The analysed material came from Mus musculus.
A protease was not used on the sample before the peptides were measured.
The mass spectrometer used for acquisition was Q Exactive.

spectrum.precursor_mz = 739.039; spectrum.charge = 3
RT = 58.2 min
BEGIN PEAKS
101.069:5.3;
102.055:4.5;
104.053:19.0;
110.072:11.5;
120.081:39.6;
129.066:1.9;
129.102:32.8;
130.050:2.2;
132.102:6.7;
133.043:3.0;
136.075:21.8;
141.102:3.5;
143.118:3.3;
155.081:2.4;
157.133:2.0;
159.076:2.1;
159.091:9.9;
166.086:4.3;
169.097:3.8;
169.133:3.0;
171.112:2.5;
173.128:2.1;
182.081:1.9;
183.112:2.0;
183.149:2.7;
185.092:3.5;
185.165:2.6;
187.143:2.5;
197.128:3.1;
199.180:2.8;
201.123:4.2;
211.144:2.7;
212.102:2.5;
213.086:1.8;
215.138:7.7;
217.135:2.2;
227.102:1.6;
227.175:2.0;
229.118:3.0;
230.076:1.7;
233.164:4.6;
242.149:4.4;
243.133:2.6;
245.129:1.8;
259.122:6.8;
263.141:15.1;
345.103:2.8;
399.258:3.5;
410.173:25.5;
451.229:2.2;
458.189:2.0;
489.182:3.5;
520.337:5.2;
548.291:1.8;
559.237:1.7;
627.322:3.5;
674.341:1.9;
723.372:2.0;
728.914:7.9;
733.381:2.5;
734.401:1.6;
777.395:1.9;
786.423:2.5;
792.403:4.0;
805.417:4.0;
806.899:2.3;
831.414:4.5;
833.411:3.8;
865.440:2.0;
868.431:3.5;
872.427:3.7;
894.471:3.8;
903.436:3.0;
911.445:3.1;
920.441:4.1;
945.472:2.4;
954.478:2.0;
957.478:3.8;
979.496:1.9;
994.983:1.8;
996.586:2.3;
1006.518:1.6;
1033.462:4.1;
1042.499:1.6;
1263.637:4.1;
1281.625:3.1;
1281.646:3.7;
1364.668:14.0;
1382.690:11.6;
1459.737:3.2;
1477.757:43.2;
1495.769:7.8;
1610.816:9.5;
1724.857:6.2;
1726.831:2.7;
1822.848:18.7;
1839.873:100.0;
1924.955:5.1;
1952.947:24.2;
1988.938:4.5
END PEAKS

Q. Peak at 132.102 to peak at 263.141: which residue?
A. Measured gap 131.039 versus residue mass 131.040: a match to methionine (M).

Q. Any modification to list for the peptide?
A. Negative.

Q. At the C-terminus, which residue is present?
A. Leucine or isoleucine, L/I.

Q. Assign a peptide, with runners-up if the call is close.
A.
- IIRHPNYNSWTLDNDIML [99%]

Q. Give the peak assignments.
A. 104.05 -> Imm-M | 110.07 -> Imm-H | 132.10 -> y1 | 136.08 -> Imm-Y | 159.09 -> Imm-W | 187.14 -> int. TL-CO | 197.13 -> int. TL-H2O | 199.18 -> a2 | 201.12 -> int. LD-CO | 212.10 -> int. PN | 215.14 -> int. TL | 227.18 -> b2 | 229.12 -> int. LD | 230.08 -> int. DN | 263.14 -> y2 | 345.10 -> int. DND | 458.19 -> int. LDND | 520.34 -> b4 | 548.29 -> b9++ | 833.41 -> y7 | 911.45 -> b15-H2O++ | 920.44 -> b15++ | 994.98 -> y16++ | 1042.50 -> b17++ | 1263.64 -> b10-H2O | 1281.65 -> b10 | 1364.67 -> b11-H2O | 1382.69 -> b11 | 1477.76 -> b12-H2O | 1495.77 -> b12 | 1610.82 -> b13 | 1724.86 -> b14 | 1822.85 -> b15-NH3 | 1839.87 -> b15 | 1924.96 -> a16 | 1952.95 -> b16 | 1988.94 -> y16

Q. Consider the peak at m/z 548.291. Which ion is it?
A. The ion b9++ accounts for m/z 548.291: the first 9 residues (IIRHPNYNS), charge 2+.

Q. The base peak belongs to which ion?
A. m/z 1839.873 is b15: the first 15 residues (IIRHPNYNSWTLDND), charge 1+.